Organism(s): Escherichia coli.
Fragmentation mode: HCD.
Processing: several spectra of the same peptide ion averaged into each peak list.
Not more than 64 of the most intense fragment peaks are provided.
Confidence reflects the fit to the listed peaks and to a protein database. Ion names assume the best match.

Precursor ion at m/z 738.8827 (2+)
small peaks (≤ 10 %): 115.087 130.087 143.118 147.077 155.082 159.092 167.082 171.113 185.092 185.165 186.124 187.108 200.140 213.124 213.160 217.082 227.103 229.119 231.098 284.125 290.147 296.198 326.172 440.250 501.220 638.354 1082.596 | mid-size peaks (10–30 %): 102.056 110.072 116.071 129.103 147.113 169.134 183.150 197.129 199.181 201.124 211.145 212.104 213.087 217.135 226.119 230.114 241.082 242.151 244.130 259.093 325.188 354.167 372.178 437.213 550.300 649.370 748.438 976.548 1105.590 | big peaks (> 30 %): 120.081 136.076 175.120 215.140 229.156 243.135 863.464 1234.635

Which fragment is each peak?
mz,ion
215.140,a2
243.135,b2
863.464,y7
175.120,y1
120.081,imm. F
1234.635,y10
976.548,y8
649.370,y5
550.300,y4
748.438,y6
437.213,y3
1105.590,y9
259.093,internal EE
102.056,imm. E
354.167,b3-18
372.178,b3
241.082,internal EE-18
201.124,internal LD-28
501.220,b4
229.119,internal LD
231.098,internal EE-28
290.147,y2
185.165,internal VL-28
213.160,internal VL

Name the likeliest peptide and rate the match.
LEEELDVVLFDR
Estimated probability: 0.99

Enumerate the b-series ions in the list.
b2, b3 and b4.

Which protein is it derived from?
Probable HTH-type transcriptional regulator YhaJ (yhaJ, P67660), residues 45 to 56.

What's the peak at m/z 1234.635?
m/z 1234.635 is due to y10, that is, the last 10 residues (EELDVVLFDR), charge 1+.

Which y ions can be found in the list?
y1, y2, y3, y4, y5, y6, y7, y8, y9 and y10.